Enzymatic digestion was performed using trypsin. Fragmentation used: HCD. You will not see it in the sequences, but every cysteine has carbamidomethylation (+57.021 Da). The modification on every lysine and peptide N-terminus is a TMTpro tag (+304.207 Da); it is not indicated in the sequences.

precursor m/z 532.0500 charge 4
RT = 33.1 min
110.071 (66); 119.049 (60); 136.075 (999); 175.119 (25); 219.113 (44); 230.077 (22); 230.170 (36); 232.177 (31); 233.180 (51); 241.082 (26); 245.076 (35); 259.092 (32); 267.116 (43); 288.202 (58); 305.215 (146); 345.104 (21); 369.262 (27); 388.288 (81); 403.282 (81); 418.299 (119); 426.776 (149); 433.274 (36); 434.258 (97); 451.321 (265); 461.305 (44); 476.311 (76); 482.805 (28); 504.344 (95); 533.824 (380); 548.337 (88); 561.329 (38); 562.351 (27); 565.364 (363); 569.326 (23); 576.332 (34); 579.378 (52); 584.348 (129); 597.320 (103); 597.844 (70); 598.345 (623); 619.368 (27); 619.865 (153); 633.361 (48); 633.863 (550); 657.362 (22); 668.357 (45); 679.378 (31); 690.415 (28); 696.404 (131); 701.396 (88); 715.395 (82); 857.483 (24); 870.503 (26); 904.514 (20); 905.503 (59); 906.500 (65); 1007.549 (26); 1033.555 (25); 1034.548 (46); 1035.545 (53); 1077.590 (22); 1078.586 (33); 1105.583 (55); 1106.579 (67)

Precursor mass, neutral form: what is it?
2124.171 Da, which is the difference m/z − 1.00728 multiplied by 4.

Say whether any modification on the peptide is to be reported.
None.

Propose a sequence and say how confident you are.
KDVDEAYMNK (very strong)

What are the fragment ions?
136.075 (imm Y) | 598.345 (b5(2+)) | 633.863 (b6(2+)) | 533.824 (b4(2+)) | 565.364 (y2) | 451.321 (y1) | 426.776 (b2(2+)) | 305.215 (cleaved tag) | 696.404 (y3) | 548.337 (y2-NH3) | 715.395 (b7(2+)) | 476.311 (b3(2+)) | 245.076 (int(DE)) | 679.378 (y3-NH3) | 369.262 (b1(2+))